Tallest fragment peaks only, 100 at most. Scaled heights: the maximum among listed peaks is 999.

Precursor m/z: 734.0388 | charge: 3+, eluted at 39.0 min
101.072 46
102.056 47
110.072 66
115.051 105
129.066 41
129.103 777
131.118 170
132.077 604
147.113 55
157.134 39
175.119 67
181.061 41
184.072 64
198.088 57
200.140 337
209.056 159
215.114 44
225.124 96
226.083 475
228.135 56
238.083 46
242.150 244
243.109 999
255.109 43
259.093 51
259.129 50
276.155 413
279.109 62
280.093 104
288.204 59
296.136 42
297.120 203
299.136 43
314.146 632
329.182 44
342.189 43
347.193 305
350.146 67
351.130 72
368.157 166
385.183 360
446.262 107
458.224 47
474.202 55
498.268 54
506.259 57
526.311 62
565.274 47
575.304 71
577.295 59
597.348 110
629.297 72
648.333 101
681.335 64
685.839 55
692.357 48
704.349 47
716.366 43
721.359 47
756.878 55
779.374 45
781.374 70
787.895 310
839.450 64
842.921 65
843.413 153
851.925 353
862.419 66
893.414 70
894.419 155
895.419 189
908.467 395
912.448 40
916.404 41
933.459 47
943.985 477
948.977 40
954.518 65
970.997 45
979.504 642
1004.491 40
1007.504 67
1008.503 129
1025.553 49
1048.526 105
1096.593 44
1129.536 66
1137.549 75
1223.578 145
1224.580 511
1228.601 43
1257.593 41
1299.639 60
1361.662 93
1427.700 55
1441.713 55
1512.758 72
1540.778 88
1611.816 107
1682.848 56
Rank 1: NQAAIQGRPPYAASAEEVAKE (prob. 99%)
Modifications: none | Molecular formula: C94H150N28O33 | Calculated mass: 2199.0920 Da | Precursor error: +1.2 ppm | Intensity explained: 55% | Bonds covered: 14 of 20 | Protein's organism: Homo sapiens | Order taken from the database: N1-Q2, G7-R8, P9-Y11, S14-A15, K20-E21
Labelled peaks:
  276.155 y2
  347.193 y3
  446.262 y4
  575.304 y5
  704.349 y6
  862.419 y8
  933.459 y9
  1004.491 y10
  1361.662 y13
  681.335 y13(2+)
  787.895 y15(2+)
  851.925 y16(2+)
  908.467 y17(2+)
  943.985 y18(2+)
  979.504 y19(2+)
  243.109 b2
  314.146 b3
  385.183 b4
  498.268 b5
  839.450 b8
  259.129 y2-NH3
  329.182 y3-H2O
  458.224 y9-H2O(2+)
  842.921 y16-H2O(2+)
  843.413 y16-NH3(2+)
  970.997 y19-NH3(2+)
  226.083 b2-NH3
  296.136 b3-H2O
  297.120 b3-NH3
  368.157 b4-NH3
  215.114 a2
  200.140 AK internal
  242.150 IQ internal
  259.093 EE internal
  342.189 QGR internal
  101.072 Q immonium
  102.056 E immonium

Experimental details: Origin (species): Homo sapiens. Conditions of this sample: material: kidney tissue; method: LC-MS/MS, Q Exactive HF. Frag. method: HCD.